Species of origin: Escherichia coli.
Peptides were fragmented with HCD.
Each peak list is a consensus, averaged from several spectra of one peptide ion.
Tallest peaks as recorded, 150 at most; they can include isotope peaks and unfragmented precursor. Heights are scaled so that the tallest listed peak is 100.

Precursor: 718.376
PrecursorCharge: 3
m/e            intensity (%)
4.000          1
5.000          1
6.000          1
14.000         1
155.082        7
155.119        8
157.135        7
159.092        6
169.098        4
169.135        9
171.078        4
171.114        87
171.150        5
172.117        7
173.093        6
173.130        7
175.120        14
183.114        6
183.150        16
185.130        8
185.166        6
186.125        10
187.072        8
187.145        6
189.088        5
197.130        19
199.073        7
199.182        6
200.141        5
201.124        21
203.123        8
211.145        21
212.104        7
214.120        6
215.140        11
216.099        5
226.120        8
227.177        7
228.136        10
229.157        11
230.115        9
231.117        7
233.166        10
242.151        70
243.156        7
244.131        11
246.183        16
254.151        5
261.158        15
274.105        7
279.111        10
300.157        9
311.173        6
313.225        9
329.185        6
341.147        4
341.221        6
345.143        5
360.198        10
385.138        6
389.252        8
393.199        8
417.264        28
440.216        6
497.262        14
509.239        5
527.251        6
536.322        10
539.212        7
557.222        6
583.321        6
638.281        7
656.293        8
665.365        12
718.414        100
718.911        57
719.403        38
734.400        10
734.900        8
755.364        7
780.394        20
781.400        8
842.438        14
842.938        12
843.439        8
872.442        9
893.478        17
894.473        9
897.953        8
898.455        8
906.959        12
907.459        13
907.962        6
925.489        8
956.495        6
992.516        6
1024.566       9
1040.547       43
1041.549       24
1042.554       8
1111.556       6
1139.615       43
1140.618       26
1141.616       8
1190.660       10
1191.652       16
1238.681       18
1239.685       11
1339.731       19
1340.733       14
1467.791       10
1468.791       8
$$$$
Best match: GLAVESEGATVVFLDEFKNK
Match confidence: 99%
Backbone bonds with an ion: 15 of 19
Protein's organism: Escherichia coli
Stretches of unproven order: G1-L2, S6-E7, G8-A9, N19-K20
Fragment ions: int AT-H2O (155.082), int LA-CO (157.135), b(2) (171.114), b(2) M+1 (172.117), int AT (173.093), int TV-CO (173.130), int TV-H2O (183.114), int LA (185.130), int EG (187.072), int TV (201.124), int GAT-H2O (212.104), int GAT (230.115), b(3) (242.151), b(3) M+1 (243.156), y(2)-NH3 (244.131), y(2) (261.158), int SEG (274.105), int AVE (300.157), a(4) (313.225), int GATV (329.185), b(4) (341.221), int SEGA (345.143), y(3) (389.252), y(4) (536.322), y(5) (665.365), y(13)++ (734.400), y(13)++ M+1 (734.900), y(6) (780.394), y(6) M+1 (781.400), y(15)++ (842.438), y(15)++ M+1 (842.938), y(15)++ M+2 (843.439), y(7) (893.478), y(7) M+1 (894.473), y(16)-H2O++ (897.953), y(16)-H2O++ M+1 (898.455), y(16)++ (906.959), y(16)++ M+1 (907.459), y(16)++ M+2 (907.962), y(17)++ (956.495), y(8) (1040.547), y(8) M+1 (1041.549), y(8) M+2 (1042.554), y(9) (1139.615), y(9) M+1 (1140.618), y(9) M+2 (1141.616), y(10) (1238.681), y(10) M+1 (1239.685), y(11) (1339.731), y(11) M+1 (1340.733), y(13) (1467.791), y(13) M+1 (1468.791)